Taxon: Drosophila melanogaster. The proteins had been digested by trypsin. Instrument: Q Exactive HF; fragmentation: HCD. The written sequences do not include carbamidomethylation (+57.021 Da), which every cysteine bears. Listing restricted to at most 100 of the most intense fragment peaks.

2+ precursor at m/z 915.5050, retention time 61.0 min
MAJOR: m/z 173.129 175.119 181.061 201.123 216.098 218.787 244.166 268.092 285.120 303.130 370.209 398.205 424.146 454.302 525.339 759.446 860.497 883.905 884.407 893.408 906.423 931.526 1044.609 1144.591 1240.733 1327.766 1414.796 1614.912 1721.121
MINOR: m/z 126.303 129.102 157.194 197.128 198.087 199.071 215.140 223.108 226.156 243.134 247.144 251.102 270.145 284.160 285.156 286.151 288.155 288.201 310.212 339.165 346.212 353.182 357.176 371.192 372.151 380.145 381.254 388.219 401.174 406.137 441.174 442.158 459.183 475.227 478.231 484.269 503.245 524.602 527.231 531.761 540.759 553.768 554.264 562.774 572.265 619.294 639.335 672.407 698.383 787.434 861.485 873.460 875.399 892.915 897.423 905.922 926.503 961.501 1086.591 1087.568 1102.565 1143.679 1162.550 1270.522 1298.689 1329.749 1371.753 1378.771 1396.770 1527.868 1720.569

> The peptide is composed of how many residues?
Residues: 18.

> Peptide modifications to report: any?
No reportable modification.

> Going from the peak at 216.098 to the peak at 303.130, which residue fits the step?
For a gap of 87.032, the match is serine (S), with residue mass 87.032.

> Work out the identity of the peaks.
{"244.166": "y2 +PK", "454.302": "y4 +PL", "525.339": "y5 +A", "672.407": "y6 +F", "759.446": "y7 +S", "860.497": "y8 +T", "931.526": "y9 +A", "1044.609": "y10 +I", "1143.679": "y11 +V", "1240.733": "y12 +P", "1327.766": "y13 +S", "1414.796": "y14 +S", "1527.868": "y15 +I", "1614.912": "y16 +S", "216.098": "b2 +SQ", "303.130": "b3 +S", "503.245": "b5 +IS", "129.102": "y1-H2O", "226.156": "y2-H2O", "198.087": "b2-H2O", "199.071": "b2-NH3", "285.120": "b3-H2O", "398.205": "b4-H2O", "572.265": "b6-H2O", "173.129": "internal-SI-CO", "197.128": "internal-PV", "201.123": "internal-SI", "270.145": "internal-SIS-H2O", "284.160": "internal-SPV", "288.155": "internal-SIS", "310.212": "internal-PVI", "371.192": "internal-SSPV"}

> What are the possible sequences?
1) SQSISSPVIATSFAPLPK (99%)

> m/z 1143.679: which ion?
That peak, m/z 1143.679, is y11: the last 11 residues (VIATSFAPLPK), charge 1+.

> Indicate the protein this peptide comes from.
LD43650p (Mtch, Q9V3Y4), residues 294 to 311.

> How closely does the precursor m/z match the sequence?
m/z calculated: 915.5040. Resulting error: +1.1 ppm.